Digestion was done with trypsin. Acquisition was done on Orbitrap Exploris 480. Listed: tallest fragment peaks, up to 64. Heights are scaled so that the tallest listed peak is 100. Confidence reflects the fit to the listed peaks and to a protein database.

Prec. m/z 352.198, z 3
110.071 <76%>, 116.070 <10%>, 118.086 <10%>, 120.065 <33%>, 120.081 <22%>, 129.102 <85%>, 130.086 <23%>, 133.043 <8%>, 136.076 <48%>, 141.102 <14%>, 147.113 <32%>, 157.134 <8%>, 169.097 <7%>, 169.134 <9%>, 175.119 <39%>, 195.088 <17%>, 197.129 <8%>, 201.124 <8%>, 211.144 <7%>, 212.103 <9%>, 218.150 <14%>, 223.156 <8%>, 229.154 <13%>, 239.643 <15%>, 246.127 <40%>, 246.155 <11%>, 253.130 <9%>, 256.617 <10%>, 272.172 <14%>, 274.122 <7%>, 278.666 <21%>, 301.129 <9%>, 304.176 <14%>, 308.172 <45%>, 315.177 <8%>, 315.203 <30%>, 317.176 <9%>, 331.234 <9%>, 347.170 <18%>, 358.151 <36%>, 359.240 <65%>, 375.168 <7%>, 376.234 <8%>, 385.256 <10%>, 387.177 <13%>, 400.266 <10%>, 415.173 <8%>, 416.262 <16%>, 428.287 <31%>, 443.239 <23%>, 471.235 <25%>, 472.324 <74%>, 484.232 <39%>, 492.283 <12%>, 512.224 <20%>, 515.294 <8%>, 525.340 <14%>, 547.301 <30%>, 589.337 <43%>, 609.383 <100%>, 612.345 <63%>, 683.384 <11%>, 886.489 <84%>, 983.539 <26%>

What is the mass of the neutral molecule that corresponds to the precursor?
Mass (neutral) 1053.572 Da, computed as (m/z − 1.00728) × 3.

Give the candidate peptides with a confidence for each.
#1 APGGYHIIAR: 99%

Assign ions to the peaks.
y1 (175.119); y2 (246.155); y3 (359.240); y4 (472.324); y5 (609.383); y8 (886.489); y9 (983.539); b2 (169.097); a2 (141.102); int(PGG) (212.103); int(GYH) (358.151); int(PGGY) (375.168); int(GGYH) (415.173); int(GYHI) (471.235); int(PGGYH) (512.224); immonium H (110.071); immonium Y (136.076)

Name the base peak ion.
m/z 609.383 is assigned as y5, that is, the last 5 residues (HIIAR), charge 1+.

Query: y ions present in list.
y1, y2, y3, y4, y5, y8 and y9.

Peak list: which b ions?
b2.

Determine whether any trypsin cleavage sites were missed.
Zero.